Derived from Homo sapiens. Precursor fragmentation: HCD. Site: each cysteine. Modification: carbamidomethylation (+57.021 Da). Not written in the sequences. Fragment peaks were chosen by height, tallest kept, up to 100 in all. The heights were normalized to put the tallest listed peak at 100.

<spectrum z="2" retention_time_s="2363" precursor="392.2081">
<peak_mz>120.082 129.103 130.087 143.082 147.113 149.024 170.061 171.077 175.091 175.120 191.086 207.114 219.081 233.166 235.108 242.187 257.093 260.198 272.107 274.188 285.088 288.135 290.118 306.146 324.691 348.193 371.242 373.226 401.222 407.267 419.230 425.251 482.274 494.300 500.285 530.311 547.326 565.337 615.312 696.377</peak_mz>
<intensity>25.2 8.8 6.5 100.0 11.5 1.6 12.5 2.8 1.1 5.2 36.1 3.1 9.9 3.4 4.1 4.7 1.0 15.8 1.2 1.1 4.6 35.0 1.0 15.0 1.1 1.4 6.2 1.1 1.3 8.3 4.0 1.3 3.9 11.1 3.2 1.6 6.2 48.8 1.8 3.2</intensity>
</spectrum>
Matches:
#1 SMASFLK (0.99)
Calculated mass: 782.3997 Da
Bonds covered: 6 of 6
Fragment matches:
565.337: y5
191.086: a2
288.135: internal ASF-H2O
120.082: imm F
260.198: y2
306.146: internal ASF
147.113: y1
494.300: y4
219.081: b2
129.103: y1-H2O
407.267: y3
130.087: y1-NH3
547.326: y5-H2O
242.187: y2-H2O
235.108: internal SF
419.230: internal ASFL
696.377: y6
207.114: internal SF-CO
348.193: internal SFL
272.107: b3-H2O
290.118: b3